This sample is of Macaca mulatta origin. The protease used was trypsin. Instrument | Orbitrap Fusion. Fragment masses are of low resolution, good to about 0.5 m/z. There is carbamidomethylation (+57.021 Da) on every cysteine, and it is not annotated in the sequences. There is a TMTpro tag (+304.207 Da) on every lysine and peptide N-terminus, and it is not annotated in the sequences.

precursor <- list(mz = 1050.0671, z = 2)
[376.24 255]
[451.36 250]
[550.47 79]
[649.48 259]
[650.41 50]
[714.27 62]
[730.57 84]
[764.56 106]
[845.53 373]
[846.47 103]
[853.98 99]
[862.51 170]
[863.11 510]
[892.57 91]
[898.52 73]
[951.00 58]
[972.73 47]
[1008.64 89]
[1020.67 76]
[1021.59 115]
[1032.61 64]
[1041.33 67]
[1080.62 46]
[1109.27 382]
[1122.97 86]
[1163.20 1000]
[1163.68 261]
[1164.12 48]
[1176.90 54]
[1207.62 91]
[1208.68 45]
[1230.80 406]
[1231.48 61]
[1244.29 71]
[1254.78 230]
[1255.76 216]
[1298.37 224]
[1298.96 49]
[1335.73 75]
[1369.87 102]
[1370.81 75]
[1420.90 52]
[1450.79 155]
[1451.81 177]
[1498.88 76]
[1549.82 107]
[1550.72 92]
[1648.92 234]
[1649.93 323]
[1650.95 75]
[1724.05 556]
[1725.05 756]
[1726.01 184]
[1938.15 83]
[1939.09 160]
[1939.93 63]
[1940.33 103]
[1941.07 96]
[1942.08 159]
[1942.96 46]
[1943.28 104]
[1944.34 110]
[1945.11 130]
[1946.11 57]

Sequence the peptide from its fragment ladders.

Converting the precursor at m/z 1050.0671 (2+) to neutral mass gives 2098.120 Da.

The y ladder begins at 19.018 (water plus a proton) and is read from the C-terminus:
y1 451.36: +432.34 = K(+304.21)
y2 550.47: +99.11 = V
y3 649.48: +99.01 = V
y4 764.56: +115.08 = D
y5 892.57: +128.01 = Q
y6 1020.67: +128.10 = Q
y8 1254.78: +234.11 = a gap (could be A + Y, or F + S, or H + P, or M(+15.99) + S, in either order)
y9 1369.87: +115.09 = D
y10 1498.88: +129.01 = E
y ion 1724.05: +225.17 = a gap (could be P + Q, in either order)
Between the last y ion and the whole peptide (MH+): 375.08 = A with the terminal +304.21

b ladder, read from the N-terminal end, beginning with a proton (1.007):
b1 376.24: +375.23 = A with the terminal +304.21
b ion 730.57: +354.33 = residues not identified by this step
b ion 845.53: +114.96 = D
b ion 1008.64: +163.11 = Y
b ion 1207.62: +198.98 = a gap (could be A + Q, in either order)
b ion 1335.73: +128.11 = Q
b ion 1450.79: +115.06 = D
b ion 1549.82: +99.03 = V
b ion 1648.92: +99.10 = V
Remaining mass between the last b ion and MH+ - H2O: 432.20 = K(+304.21)

b 1008.64 plus y 1020.67 differs from the neutral mass plus two protons by 70.82 = A

Putting the steps together: A<225.17>EDYAQQDVVK. This is not a full sequence.

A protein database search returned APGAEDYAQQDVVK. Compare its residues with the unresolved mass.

- PGA: calculated 225.111, observed 225.17
Whole peptide: calculated 2098.119 Da, measured 2098.120.

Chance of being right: 99%
Labelled peaks: 376.24 is b1, 451.36 is y1, 550.47 is y2, 649.48 is y3, 650.41 is y3 iso1, 730.57 is b5, 764.56 is y4, 845.53 is b6, 846.47 is b6 iso1, 862.51 is y13++, 892.57 is y5, 1008.64 is b7, 1020.67 is y6, 1041.33 is parent-H2O++, 1207.62 is b9, 1208.68 is b9 iso1, 1254.78 is y8, 1255.76 is y8 iso1, 1335.73 is b10, 1369.87 is y9, 1370.81 is y9 iso1, 1450.79 is b11, 1498.88 is y10, 1549.82 is b12, 1550.72 is b12 iso1, 1648.92 is b13, 1724.05 is y13